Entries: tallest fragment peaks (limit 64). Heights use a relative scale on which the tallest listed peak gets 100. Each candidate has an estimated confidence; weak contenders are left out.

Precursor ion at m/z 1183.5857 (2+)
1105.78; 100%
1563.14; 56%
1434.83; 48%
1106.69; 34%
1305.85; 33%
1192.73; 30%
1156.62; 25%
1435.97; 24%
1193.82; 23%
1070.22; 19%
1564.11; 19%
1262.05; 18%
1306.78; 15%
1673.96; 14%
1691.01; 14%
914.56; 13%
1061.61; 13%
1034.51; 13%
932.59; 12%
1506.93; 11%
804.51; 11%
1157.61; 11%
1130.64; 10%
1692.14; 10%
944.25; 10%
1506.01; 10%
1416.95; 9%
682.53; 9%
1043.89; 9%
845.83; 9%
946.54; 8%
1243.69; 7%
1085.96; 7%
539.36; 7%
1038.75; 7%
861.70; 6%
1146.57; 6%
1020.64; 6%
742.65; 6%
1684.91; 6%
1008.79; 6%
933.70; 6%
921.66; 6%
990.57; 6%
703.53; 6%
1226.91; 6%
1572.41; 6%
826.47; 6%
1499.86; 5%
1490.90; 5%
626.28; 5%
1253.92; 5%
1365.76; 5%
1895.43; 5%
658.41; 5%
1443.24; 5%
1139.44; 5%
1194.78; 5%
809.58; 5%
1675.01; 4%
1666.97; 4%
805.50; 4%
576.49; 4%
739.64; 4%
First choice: LDAGDGFQGAEISPYYDSLLVK(+8.01) 0.99
Modified residues: a heavy SILAC label on K22
Calculated monoisotopic mass: 2365.1569 Da
Mass error: -0.0 ppm
Bonds covered: 10 of 21
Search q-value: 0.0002
Protein: Pyruvate carboxylase (pycA, A0A0H3JRU9)
Measured neutral mass: 2365.157 Da
Stretches of unproven order: L1-A3, G4-F7, D17-K22
Fragment assignments:
m/z 1105.78: y9
m/z 1563.14: y14
m/z 1434.83: y12
m/z 1106.69: y9 isotope
m/z 1305.85: y11
m/z 1192.73: y10
m/z 1156.62: b12-H2O
m/z 1435.97: y12 isotope
m/z 1193.82: y10 isotope
m/z 1564.11: y14 isotope
m/z 1306.78: y11 isotope
m/z 1673.96: y15-NH3
m/z 1691.01: y15
m/z 914.56: b10-H2O
m/z 1061.61: b11
m/z 1034.51: y19++
m/z 932.59: b10
m/z 1506.93: y13 isotope
m/z 804.51: b8
m/z 1692.14: y15 isotope
m/z 1506.01: y13
m/z 1416.95: y12-H2O
m/z 682.53: y6
m/z 845.83: y7 or y15++
m/z 1243.69: b13-H2O
m/z 861.70: b9
m/z 1684.91: b16
m/z 1008.79: y8
m/z 933.70: b10 isotope
m/z 658.41: b7-H2O
m/z 1675.01: y15-NH3 isotope
m/z 1666.97: b16-H2O
m/z 805.50: b8 isotope

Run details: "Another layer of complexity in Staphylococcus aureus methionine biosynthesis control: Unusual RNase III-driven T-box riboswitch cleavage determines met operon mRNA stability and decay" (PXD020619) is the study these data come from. The sample was prepared from Staphylococcus aureus subsp. aureus str. Newman. The study examines how a T-box riboswitch and RNase III/RNase J-mediated RNA decay control the methionine biosynthesis operon metICFE-mdh in Staphylococcus aureus. For proteomics, bacteria grown in chemically defined medium without methionine were given methionine and sampled over time, both for label-free protein quantification and for protein half-life determination by a SILAC-style heavy/light arginine and lysine medium switch. Protein digestion was performed with trypsin. Fragment tolerance: 0.5 m/z.